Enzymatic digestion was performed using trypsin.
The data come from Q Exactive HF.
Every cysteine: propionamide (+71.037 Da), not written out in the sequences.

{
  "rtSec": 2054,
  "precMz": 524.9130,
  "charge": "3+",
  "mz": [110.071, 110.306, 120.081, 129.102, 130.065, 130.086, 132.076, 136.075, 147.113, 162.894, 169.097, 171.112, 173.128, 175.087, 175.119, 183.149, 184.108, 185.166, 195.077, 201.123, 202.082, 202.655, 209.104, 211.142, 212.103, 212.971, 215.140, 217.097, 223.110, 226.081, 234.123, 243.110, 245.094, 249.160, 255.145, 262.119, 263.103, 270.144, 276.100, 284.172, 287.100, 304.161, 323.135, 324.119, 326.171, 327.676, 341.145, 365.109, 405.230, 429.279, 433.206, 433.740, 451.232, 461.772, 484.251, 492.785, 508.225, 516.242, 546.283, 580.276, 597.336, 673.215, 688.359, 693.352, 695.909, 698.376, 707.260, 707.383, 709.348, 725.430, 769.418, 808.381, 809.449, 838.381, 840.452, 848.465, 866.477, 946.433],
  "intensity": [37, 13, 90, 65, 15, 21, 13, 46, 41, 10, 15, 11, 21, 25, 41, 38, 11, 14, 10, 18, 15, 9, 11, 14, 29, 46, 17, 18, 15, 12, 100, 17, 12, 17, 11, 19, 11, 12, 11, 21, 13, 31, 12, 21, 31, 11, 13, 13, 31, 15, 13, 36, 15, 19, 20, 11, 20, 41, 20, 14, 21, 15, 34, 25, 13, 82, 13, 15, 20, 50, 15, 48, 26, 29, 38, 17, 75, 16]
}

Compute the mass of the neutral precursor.
First m/z − 1.00728, then × 3: 1571.717 Da.

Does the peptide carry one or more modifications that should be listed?
No, none to report.

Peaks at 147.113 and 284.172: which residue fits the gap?
Spacing 137.059 -> histidine (H), residue mass 137.059.

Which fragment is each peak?
a2 (234.123), imm F (120.081), y8 (866.477), y1-H2O (129.102), y1 (147.113), imm H (110.071), y8++ (433.740), y2 (284.172), y1-NH3 (130.086), y5 (597.336), y4 (484.251), b2 (262.119), y8-H2O (848.465), y7 (769.418), int LEAH (451.232), b6 (707.260), b2-NH3 (245.094), int PAT (270.144)

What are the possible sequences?
1. NFEDSNPATLEAHK, confident

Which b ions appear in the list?
b2 and b6.

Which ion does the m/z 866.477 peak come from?
That's y8 at m/z 866.477, in other words the last 8 residues (PATLEAHK), charge 1+.